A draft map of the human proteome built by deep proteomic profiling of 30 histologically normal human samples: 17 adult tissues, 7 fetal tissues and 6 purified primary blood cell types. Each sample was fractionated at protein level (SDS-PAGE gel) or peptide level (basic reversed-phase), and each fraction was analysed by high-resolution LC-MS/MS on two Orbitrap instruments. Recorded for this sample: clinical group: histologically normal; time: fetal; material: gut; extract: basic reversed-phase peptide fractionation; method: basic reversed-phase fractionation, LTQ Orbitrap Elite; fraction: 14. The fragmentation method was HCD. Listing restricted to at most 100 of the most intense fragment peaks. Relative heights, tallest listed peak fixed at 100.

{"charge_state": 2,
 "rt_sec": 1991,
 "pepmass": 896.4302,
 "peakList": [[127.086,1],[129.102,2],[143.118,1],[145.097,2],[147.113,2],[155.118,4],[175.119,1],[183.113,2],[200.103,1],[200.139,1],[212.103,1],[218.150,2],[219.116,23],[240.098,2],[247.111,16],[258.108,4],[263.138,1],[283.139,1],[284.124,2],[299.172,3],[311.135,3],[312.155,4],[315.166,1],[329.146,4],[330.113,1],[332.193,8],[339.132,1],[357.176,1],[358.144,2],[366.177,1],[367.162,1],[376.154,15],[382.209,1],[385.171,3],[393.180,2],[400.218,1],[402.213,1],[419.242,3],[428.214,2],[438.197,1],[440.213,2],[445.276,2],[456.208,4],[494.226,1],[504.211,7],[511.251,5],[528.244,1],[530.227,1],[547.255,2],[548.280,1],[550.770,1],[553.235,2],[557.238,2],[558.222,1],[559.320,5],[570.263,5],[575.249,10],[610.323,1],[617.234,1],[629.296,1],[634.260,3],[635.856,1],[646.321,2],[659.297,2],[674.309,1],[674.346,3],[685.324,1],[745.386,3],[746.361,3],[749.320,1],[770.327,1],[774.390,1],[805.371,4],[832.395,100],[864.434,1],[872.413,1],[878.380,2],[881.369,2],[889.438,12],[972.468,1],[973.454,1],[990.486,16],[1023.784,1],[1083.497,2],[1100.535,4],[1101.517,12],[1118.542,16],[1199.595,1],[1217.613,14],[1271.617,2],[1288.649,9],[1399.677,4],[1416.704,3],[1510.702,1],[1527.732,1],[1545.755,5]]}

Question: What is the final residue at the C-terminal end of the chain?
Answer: Lysine (K)

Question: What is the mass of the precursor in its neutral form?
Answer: The value is 1790.846 Da, the product of (m/z − 1.00728) and 2.

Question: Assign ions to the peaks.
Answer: 129.10 (y1-18), 147.11 (y1), 183.11 (b2-64), 200.10 (int QA), 200.14 (y2-18), 218.15 (y2), 219.12 (a2), 240.10 (int EQ-18), 247.11 (b2), 258.11 (int EQ), 299.17 (int QAV), 311.14 (int EQA-18), 312.16 (b3-64), 315.17 (y3-17), 329.15 (int EQA), 332.19 (y3), 357.18 (int VEQ), 358.14 (b3-18), 376.15 (b3), 400.22 (int AVQT), 428.21 (int VEQA), 440.21 (b4-64), 445.28 (y4), 504.21 (b4), 511.25 (b5-64), 547.26 (a5), 550.77 (y11-18^2+), 557.24 (b5-18), 558.22 (b5-17), 559.32 (y5), 575.25 (b5), 610.32 (b6-64), 674.35 (y6), 745.39 (y7), 864.43 (parent-64^2+), 872.41 (y9-17), 889.44 (y9), 972.47 (y10-18), 973.45 (y10-17), 990.49 (y10), 1100.54 (y11-18), 1101.52 (y11-17), 1118.54 (y11), 1199.60 (y12-18), 1217.61 (y12), 1271.62 (y13-17), 1288.65 (y13), 1399.68 (y14-17), 1416.70 (y14), 1527.73 (y15-18), 1545.76 (y15)

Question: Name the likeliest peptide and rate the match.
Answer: M(+15.99)VEQAVQTGSADNLNAK
Confidence in the match: 0.99
Competing matches: none close

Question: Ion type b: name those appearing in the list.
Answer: b2, b3, b4 and b5.

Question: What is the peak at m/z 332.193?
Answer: The peak at m/z 332.193 is the ion y3, which here means the last 3 residues (NAK), charge 1+.